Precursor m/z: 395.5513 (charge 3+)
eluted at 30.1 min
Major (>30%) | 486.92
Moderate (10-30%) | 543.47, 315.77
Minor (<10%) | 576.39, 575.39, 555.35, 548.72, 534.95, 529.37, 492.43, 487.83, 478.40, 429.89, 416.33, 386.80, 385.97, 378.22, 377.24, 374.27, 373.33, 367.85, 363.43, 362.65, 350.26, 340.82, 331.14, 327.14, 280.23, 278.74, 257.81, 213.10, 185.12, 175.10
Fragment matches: y5++ 315.77 | y6++ 373.33 | y7++ 429.89 | y8++ 486.92 | y9++ 543.47 | b2+ 213.10 | b5+ 555.35 | a2+ 185.12
Sequence: VLNIDPSDRR
Confidence: 0.99
Competing matches: n/a
Mods: none; Formula: C49H85N17O17; Intensity explained: 73%; Bond coverage: 5 of 9; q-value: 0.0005

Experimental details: The digesting enzyme was trypsin. The fragmentation method was CID, and the measurements were made on LTQ Orbitrap Velos. The fragment scans are low resolution (about ±0.5 m/z).